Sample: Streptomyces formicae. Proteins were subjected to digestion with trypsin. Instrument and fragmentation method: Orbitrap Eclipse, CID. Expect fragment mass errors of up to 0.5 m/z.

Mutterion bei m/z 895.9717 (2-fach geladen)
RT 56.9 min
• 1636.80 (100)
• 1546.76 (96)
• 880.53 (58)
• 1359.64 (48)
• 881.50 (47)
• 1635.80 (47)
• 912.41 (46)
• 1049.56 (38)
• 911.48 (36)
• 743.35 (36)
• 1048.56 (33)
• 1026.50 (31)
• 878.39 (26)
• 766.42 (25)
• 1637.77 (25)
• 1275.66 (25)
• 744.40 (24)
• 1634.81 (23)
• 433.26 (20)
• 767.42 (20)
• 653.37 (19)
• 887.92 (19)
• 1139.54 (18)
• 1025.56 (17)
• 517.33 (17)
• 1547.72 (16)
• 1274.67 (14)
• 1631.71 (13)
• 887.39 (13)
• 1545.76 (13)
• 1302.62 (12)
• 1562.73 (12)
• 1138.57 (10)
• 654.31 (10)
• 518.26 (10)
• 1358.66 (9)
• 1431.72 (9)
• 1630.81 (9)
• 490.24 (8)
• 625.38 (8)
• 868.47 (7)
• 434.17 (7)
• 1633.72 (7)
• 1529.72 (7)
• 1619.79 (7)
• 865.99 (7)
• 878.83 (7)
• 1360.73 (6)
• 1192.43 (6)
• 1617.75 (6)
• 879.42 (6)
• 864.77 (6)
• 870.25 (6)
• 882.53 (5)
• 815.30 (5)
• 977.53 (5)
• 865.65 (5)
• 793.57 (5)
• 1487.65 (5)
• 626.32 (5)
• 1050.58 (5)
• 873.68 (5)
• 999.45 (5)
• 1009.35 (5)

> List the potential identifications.
[TMTpro]-QGYLNPAPEGVDAR
Certainty: 0.99

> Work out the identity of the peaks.
b5 at 880.53, y9 at 911.48, y7 at 743.35, b7 at 1048.56, b4 at 766.42, b1 at 433.26, b3 at 653.37, precursor-NH3(2+) at 887.92, y10 at 1025.56, y5 at 517.33, b9 at 1274.67, b12 at 1545.76, y11 at 1138.57, b3+i at 654.31, y13 at 1358.66, b2 at 490.24, a3 at 625.38, b1+i at 434.17, b6 at 977.53